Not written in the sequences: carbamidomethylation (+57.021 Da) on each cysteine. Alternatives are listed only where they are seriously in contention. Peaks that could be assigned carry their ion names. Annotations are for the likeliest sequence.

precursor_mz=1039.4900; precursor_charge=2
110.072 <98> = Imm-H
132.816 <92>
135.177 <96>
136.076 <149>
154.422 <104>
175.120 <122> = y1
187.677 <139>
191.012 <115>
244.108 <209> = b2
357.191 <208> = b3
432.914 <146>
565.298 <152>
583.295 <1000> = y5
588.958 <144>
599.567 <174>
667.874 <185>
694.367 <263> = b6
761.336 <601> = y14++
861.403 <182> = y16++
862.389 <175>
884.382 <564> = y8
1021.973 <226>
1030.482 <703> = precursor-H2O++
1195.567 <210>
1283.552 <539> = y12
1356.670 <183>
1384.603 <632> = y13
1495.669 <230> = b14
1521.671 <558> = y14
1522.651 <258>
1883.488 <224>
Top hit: GWLSLHTGNLDGEDHAAER (highly likely, 90%)
Mods: none; Formula: C88H132N28O31; Intensity explained: 68%; Bond coverage: 8 of 18

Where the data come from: In terms of species, the sample is from Homo sapiens. Cleaved with trypsin. How were the ions fragmented? By HCD.